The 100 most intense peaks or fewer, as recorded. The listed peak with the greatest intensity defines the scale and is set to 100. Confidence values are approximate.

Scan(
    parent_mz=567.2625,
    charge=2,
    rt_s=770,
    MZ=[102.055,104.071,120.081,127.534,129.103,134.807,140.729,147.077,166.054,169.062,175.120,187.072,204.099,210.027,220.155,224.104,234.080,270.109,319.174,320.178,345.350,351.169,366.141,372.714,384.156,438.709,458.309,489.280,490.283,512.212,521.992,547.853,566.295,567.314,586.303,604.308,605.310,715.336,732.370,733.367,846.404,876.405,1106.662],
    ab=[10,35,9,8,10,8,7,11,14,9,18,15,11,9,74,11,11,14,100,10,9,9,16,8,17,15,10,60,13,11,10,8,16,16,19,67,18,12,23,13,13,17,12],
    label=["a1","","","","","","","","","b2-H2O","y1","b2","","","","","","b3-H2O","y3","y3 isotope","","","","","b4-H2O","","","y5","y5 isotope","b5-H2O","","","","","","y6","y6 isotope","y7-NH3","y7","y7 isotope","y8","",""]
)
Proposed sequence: EGTNQDGIGSR
Chance of being right: 99%
Close rivals: none in contention
Modified residues: none; Chemical formula: C43H72N16O20; Theoretical neutral mass: 1132.5109 Da; Mass error: -0.4 ppm; Matched intensity: 52%; Backbone bonds with an ion: 7 of 10; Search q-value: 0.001; Precursor neutral mass: 1132.510 Da; Residues whose order the peaks leave open: E1-G2, G7-I8, G9-S10

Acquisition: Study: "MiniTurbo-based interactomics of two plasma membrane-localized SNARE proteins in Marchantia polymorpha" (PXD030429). The analysed material came from Marchantia polymorpha. Proteins were proteolysed with trypsin. Precursors were fragmented using HCD; instrument: Q Exactive.